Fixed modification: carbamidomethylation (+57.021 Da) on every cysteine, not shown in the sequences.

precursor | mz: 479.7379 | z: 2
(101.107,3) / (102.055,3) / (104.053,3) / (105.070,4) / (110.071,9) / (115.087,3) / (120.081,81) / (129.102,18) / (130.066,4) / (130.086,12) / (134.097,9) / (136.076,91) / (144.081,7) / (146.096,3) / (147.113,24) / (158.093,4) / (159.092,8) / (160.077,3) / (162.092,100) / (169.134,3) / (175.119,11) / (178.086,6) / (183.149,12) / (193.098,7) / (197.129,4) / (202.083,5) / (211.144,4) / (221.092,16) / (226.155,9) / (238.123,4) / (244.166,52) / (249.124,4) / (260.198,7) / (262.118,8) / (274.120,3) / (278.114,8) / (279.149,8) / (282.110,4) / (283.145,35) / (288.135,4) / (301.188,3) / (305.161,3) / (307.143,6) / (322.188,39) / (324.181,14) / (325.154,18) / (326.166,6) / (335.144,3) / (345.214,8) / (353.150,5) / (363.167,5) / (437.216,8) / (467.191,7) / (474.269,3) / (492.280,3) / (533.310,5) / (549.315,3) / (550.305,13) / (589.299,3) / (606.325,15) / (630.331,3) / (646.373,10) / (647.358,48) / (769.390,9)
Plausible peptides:
1. (ac)-FYNFTPK 90%
Mods: acetylation on the N-terminus
Monoisotopic mass: 957.4596 Da
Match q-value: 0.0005
Protein match: MOSC domain-containing protein (692954, A0A8R2RB64)
Position in protein: 193-199
Protein's organism: Bombyx mori
Fragment ions: 162.092 a1, 136.076 immonium Y, 120.081 immonium F, 244.166 y2, 147.113 y1, 129.102 y1-H2O, 325.154 a2, 606.325 y5, 130.086 y1-NH3, 226.155 y2-H2O, 769.390 y6, 278.114 internal-YN, 345.214 y3, 262.118 internal-NF, 467.191 b3, 353.150 b2, 363.167 internal-NFT, 249.124 internal-FT, 492.280 y4, 474.269 y4-H2O, 101.107 immonium K, 589.299 y5-NH3

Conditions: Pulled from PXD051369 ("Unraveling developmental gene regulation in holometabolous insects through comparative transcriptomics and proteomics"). This one is from Bombyx mori. Enzyme: trypsin. Instrument: Orbitrap Exploris 480 (fragmentation by HCD).